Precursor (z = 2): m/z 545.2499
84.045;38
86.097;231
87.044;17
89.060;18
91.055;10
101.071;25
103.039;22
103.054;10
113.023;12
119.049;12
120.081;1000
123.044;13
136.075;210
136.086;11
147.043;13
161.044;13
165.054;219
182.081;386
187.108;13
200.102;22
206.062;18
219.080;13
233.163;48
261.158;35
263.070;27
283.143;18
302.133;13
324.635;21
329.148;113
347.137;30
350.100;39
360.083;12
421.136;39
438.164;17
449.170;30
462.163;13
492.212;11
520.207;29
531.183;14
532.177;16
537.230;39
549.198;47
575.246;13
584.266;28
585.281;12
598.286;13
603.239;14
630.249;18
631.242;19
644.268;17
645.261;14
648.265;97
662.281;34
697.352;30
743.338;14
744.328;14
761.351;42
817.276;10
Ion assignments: {"84.045": "immonium Q-NH3", "86.097": "immonium L/I", "101.071": "immonium Q", "120.081": "immonium F", "136.075": "immonium Y", "182.081": "y1", "187.108": "b2", "200.102": "internal AQ", "219.080": "internal M(ox)A", "233.163": "internal LF-CO", "261.158": "internal LF", "263.070": "internal DM(ox)", "302.133": "b3", "329.148": "y2", "347.137": "internal M(ox)AQ", "350.100": "internal SDM(ox)", "421.136": "internal SDM(ox)A", "449.170": "b4", "462.163": "internal DM(ox)AQ", "492.212": "a5", "520.207": "b5", "584.266": "b6-CH4SO", "630.249": "b6-H2O", "631.242": "b6-NH3", "648.265": "b6", "697.352": "b7-CH4SO", "743.338": "b7-H2O", "744.328": "b7-NH3", "761.351": "b7"}
Rank 1: VSDM(ox)AQLFY
Probability: 0.99
Could also be: none
Modified residues: oxidation on M4
Chemical formula: C49H72N10O16S
Mass error: +0.4 ppm
Bond coverage: 7 of 8
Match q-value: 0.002
Source protein: Sterol 26-hydroxylase, mitochondrial (CYP27A1, Q02318)
Protein's organism: Homo sapiens
Observed mass: 1088.485 Da

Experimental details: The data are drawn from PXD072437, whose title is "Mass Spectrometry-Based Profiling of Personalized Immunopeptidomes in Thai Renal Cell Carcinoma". The biological source of the sample is Homo sapiens. Sample conditions: material: kidney tumour tissue; clinical group: renal cell carcinoma; extract: HLA class I immunopeptides (W6/32 immunoprecipitation); fraction: 7. The experiment did not involve protease digestion of the sample. Acquisition instrument: Q Exactive HF.